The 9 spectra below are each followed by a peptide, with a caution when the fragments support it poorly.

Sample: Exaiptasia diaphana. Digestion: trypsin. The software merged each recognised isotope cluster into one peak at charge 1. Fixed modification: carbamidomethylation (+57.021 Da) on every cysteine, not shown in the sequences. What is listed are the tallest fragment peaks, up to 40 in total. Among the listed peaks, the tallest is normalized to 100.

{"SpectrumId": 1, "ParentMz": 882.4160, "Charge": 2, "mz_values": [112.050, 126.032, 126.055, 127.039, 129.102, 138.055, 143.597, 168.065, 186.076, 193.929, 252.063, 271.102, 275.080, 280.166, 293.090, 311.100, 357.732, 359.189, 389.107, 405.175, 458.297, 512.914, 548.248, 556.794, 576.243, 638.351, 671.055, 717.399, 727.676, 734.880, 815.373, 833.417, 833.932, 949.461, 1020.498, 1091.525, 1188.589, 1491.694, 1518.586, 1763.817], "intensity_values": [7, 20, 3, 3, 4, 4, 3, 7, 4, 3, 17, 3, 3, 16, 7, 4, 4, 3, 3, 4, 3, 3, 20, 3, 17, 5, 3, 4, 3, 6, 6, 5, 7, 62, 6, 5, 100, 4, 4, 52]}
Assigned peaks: [(949.461, "y9"), (1020.498, "y10"), (1188.589, "y12"), (576.243, "b5"), (815.373, "b8"), (129.102, "y1-H2O"), (717.399, "b8-H3PO4"), (548.248, "a5"), (1763.817, "precursor")]
Ranking: {"TPS(+79.97)PLPAAPPAYDTSAK": "50%", "T(+79.97)PSPLPAAPPAYDTSAK": "40%"}
The fragments leave the site open.
Organism: Exaiptasia diaphana
Precursor neutral mass: 1762.817 Da

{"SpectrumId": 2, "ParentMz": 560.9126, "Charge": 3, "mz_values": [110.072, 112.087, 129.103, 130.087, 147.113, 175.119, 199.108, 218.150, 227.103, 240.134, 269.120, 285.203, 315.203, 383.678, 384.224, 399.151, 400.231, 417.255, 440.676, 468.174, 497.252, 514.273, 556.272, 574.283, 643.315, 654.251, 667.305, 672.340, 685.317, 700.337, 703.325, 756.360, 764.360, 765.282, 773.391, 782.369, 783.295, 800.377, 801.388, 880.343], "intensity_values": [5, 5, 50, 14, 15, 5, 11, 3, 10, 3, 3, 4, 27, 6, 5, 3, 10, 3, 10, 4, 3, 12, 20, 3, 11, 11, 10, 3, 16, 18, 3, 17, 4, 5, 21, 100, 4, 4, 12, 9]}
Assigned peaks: [(147.113, "y1"), (218.150, "y2"), (315.203, "y3"), (654.251, "y6"), (783.295, "y7"), (880.343, "y8"), (440.676, "y8^2+"), (285.203, "b2"), (400.231, "b3"), (514.273, "b4"), (643.315, "b5"), (700.337, "b6"), (801.388, "b7"), (129.103, "y1-H2O"), (130.087, "y1-NH3"), (384.224, "y4-H3PO4"), (556.272, "y6-H3PO4"), (685.317, "y7-H3PO4"), (765.282, "y7-H2O"), (782.369, "y8-H3PO4"), (497.252, "b4-NH3"), (672.340, "a6"), (773.391, "a7"), (199.108, "int. TP"), (227.103, "int. PE"), (399.151, "int. PEGD"), (112.087, "R-NH3 immonium")]
Ranking: {"RKDNEGTPEGDS(+79.97)PAK": "99%"}
Precursor neutral mass: 1679.716 Da

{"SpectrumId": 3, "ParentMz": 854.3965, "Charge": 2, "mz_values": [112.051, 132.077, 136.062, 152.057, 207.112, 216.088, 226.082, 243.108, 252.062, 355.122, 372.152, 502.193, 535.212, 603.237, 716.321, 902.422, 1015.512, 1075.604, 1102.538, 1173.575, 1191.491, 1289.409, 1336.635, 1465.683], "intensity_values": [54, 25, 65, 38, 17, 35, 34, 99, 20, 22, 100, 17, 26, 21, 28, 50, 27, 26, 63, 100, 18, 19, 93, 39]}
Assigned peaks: [(502.193, "y4"), (603.237, "y5"), (716.321, "y6"), (902.422, "y8"), (1015.512, "y9"), (1102.538, "y10"), (1173.575, "y11"), (1336.635, "y12"), (1465.683, "y13"), (243.108, "b2"), (372.152, "b3"), (535.212, "b4"), (1075.604, "y11-H3PO4"), (226.082, "b2-NH3"), (355.122, "b3-NH3")]
Ranking: {"NQEYASLSVITSTS(+79.97)K": "65%", "NQEYASLSVITS(+79.97)TSK": "15%", "NQEYASLSVITST(+79.97)SK": "15%"}
The fragments leave the site open.
Organism: Exaiptasia diaphana
Precursor neutral mass: 1706.778 Da

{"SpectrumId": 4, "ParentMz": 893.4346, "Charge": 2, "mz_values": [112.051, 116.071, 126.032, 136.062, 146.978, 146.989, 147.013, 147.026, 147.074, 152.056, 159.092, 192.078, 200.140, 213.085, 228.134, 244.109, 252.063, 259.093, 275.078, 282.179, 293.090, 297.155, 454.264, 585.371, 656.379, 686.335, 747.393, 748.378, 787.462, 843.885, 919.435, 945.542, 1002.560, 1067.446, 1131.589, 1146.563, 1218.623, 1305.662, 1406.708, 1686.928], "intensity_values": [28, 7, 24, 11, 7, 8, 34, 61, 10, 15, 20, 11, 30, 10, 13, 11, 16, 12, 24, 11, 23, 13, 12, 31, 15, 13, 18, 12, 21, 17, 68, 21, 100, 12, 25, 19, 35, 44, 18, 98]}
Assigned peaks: [(585.371, "y5"), (787.462, "y7"), (945.542, "y9"), (1002.560, "y10"), (1131.589, "y11"), (1218.623, "y12"), (1305.662, "y13"), (1406.708, "y14"), (282.179, "b3-H3PO4"), (686.335, "b7-H3PO4")]
Ranking: {"LS(+79.97)VTSSEGGTTTPLLSR": "98%"}
Organism: Exaiptasia diaphana
Precursor neutral mass: 1784.855 Da

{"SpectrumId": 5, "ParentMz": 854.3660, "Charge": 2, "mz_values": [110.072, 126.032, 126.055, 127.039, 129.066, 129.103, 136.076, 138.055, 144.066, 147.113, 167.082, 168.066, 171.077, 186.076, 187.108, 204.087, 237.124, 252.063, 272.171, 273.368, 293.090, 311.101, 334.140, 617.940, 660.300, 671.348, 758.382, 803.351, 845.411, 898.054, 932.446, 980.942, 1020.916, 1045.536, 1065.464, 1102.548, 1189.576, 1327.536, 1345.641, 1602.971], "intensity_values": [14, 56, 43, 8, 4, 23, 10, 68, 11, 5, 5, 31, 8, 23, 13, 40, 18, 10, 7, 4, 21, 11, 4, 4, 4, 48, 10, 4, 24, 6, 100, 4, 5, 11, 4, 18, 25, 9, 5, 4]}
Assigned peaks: [(272.171, "y2"), (671.348, "y6"), (758.382, "y7"), (845.411, "y8"), (932.446, "y9"), (1045.536, "y10"), (1102.548, "y11"), (1189.576, "y12"), (1345.641, "y14-H3PO4"), (334.140, "b3-H3PO4"), (237.124, "a2"), (136.076, "Y immonium")]
Ranking: {"TYS(+79.97)SSGLSSSPSSQPR": "45%", "T(+79.97)YSSSGLSSSPSSQPR": "30%", "TYSS(+79.97)SGLSSSPSSQPR": "20%"}
The fragments leave the site open.
Precursor neutral mass: 1706.717 Da

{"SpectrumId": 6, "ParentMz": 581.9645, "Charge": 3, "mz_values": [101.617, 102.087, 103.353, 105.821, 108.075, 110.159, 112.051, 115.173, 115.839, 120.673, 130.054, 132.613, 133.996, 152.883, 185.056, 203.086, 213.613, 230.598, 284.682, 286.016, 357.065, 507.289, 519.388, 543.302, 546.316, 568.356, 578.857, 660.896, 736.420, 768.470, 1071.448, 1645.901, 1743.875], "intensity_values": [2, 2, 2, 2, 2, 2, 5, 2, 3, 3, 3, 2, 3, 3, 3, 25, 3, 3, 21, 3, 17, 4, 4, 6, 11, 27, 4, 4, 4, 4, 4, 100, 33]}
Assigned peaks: [(568.356, "y5"), (284.682, "y5^2+"), (768.470, "y7"), (546.316, "y10^2+"), (660.896, "y12^2+"), (1743.875, "precursor")]
Ranking: {"AGS(+79.97)AGKTPPETVPKPAR": "45%", "AGSAGKT(+79.97)PPETVPKPAR": "45%"}
The fragments leave the site open.
Precursor neutral mass: 1742.872 Da

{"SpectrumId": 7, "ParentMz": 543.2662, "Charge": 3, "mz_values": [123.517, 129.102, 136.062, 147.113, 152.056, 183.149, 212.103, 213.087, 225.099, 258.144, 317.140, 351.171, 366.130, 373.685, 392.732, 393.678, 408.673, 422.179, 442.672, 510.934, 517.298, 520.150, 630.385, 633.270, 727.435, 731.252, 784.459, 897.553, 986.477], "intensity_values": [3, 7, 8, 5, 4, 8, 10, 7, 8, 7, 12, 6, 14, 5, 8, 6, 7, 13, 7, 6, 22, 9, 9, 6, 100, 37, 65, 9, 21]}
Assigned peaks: [(147.113, "y1"), (517.298, "y4"), (630.385, "y5"), (727.435, "y6"), (784.459, "y7"), (392.732, "y7^2+"), (225.099, "b2"), (520.150, "b4"), (731.252, "b6"), (366.130, "b6^2+"), (129.102, "y1-H2O"), (258.144, "y2-NH3"), (422.179, "b4-H3PO4"), (633.270, "b6-H3PO4"), (317.140, "b6-H3PO4^2+"), (373.685, "b7-H3PO4^2+"), (442.672, "b8-NH3^2+"), (212.103, "int. PN")]
Ranking: {"SHS(+79.97)QPNIGPILEQK": "90%", "S(+79.97)HSQPNIGPILEQK": "10%"}
The fragments leave the site open.
Precursor neutral mass: 1626.777 Da

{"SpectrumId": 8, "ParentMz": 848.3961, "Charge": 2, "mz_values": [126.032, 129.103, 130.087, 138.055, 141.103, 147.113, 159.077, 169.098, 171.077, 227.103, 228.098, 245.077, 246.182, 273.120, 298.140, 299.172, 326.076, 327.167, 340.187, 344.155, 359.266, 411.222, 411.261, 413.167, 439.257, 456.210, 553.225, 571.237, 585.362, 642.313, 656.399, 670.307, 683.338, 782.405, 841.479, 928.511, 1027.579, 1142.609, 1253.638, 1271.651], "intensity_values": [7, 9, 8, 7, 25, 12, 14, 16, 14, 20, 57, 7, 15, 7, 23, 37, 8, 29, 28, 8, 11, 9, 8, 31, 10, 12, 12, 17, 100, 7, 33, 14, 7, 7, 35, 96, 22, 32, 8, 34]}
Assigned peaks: [(147.113, "y1"), (246.182, "y2"), (359.266, "y3"), (585.362, "y5"), (656.399, "y6"), (841.479, "y8"), (928.511, "y9"), (1027.579, "y10"), (1142.609, "y11"), (1271.651, "y12"), (159.077, "b2"), (326.076, "b3"), (129.103, "y1-H2O"), (130.087, "y1-NH3"), (1253.638, "y12-H2O"), (228.098, "b3-H3PO4"), (327.167, "b4-H3PO4"), (456.210, "b5-H3PO4"), (571.237, "b6-H3PO4"), (670.307, "b7-H3PO4"), (141.103, "int. AP-CO"), (169.098, "int. AP"), (227.103, "int. PE"), (245.077, "int. ED"), (273.120, "int. SGQ"), (298.140, "int. APE"), (340.187, "int. PEI"), (344.155, "int. SGQA"), (411.222, "int. APEI"), (439.257, "int. PEIV")]
Ranking: {"SAS(+79.97)VEDVSGQAPEIVK": "95%"}
Organism: Exaiptasia diaphana
Precursor neutral mass: 1694.778 Da

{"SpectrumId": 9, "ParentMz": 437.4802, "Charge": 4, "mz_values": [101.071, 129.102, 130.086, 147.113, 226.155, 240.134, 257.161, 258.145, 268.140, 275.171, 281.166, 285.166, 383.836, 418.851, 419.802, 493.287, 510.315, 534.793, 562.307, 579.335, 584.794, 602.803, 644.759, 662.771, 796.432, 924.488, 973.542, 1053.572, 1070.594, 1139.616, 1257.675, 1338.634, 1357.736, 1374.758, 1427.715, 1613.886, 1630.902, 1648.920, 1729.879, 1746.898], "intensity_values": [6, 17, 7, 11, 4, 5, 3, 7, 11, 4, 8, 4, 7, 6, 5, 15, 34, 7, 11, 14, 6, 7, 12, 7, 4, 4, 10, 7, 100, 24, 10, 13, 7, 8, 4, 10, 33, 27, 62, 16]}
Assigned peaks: [(147.113, "y1"), (275.171, "y2"), (973.542, "y8"), (1070.594, "y9"), (285.166, "b2"), (510.315, "b4"), (129.102, "y1-H2O"), (130.086, "y1-NH3"), (257.161, "y2-H2O"), (258.145, "y2-NH3"), (1053.572, "y9-NH3"), (1139.616, "y10-H3PO4"), (268.140, "b2-NH3"), (493.287, "b4-NH3"), (579.335, "b5-H3PO4"), (1374.758, "b12-H3PO4"), (101.071, "a1"), (1746.898, "precursor"), (226.155, "int. PK")]
Ranking: {"QRPKS(+79.97)PDRVQTVQK": "90%"}
Precursor neutral mass: 1745.892 Da